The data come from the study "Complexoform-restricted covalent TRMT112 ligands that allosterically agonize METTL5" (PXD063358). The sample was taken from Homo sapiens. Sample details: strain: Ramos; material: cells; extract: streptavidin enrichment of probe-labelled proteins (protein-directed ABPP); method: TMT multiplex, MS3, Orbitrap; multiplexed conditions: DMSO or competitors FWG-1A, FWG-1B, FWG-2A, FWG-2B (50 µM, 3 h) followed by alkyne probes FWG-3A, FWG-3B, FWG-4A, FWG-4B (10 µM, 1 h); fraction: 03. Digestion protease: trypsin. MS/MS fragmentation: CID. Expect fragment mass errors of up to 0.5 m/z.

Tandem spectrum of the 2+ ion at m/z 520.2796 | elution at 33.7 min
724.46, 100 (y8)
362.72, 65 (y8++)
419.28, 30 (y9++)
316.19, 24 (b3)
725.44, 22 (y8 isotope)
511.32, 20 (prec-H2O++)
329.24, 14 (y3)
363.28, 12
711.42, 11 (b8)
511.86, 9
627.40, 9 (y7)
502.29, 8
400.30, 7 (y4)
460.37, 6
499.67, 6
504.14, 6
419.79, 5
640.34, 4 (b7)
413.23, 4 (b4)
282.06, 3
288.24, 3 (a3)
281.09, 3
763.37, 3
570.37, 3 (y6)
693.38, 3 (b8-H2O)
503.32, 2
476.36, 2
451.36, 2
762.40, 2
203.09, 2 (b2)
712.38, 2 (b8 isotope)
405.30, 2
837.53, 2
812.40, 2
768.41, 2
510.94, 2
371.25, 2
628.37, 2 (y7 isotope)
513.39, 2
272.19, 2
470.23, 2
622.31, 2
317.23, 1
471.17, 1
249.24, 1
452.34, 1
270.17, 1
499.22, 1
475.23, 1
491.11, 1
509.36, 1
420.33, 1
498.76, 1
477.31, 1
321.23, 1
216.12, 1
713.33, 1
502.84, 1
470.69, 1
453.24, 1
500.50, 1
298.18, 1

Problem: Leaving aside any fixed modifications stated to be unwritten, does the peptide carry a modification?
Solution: None.

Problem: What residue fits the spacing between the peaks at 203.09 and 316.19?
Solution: Gap of 113.10 observed, consistent with residue mass 113.08 for leucine or isoleucine (L/I).

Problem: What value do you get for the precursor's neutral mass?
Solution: Neutral mass: 1038.545 Da; formula: (m/z − 1.00728) × 2.

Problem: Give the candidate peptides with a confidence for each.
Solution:
1. SDLPGGLAGPR (confidence 99%)

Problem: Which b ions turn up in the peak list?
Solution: b2, b3, b4, b7 and b8.

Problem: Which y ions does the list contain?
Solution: y3, y4, y6, y7, y8 and y9.

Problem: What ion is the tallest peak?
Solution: That's y8 at m/z 724.46, in other words the last 8 residues (PGGLAGPR), charge 1+.